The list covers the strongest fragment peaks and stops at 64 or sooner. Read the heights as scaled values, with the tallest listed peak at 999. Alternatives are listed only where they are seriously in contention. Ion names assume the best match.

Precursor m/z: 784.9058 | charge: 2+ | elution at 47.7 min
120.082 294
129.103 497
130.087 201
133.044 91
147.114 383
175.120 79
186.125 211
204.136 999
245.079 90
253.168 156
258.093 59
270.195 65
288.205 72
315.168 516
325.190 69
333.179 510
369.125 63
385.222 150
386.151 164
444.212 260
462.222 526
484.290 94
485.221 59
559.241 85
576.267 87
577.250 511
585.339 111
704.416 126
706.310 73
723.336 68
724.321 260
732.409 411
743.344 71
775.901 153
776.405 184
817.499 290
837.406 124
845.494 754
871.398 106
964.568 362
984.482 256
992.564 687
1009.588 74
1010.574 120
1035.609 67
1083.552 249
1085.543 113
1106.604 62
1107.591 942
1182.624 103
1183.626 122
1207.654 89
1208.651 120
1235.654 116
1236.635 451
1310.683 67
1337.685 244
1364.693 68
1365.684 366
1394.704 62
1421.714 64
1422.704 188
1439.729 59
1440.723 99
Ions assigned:
y2	204.136
b9	1107.591
b7	845.494
b8	992.564
y4	462.222
y3-H2O	315.168
y5	577.250
y3	333.179
y1-H2O	129.103
b10	1236.635
b6	732.409
y1	147.114
b11	1365.684
a8	964.568
immonium F	120.082
a7	817.499
y6	724.321
y4-H2O	444.212
y8	984.482
a11	1337.685
y2-H2O	186.125
y1-NH3	130.087
b12	1422.704
precursor-H2O++ isotope	776.405
b2-NH3	253.168
precursor-H2O++	775.901
b3	385.222
a6	704.416
y7	837.406
b5	585.339
b4	484.290
int N[Deamidated]E	245.079
y5-H2O	559.241
y6-H2O	706.310
b2	270.195
a12	1394.704
Rank 1: IRDVTFLFN[Deamidated]EEGK
Match probability: 90%
Alternatives: none found
Modified residues: deamidation on N9
Elemental formula: C71H109N17O23
Monoisotopic mass: 1567.7882 Da
Matched intensity: 82%
Bond coverage: 11 of 12
Observed mass: 1567.797 Da
Order not fixed by the main ion series: I1-R2

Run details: Proteolysis: trypsin. Fragment spectra were generated by HCD and measured on Orbitrap Exploris 480.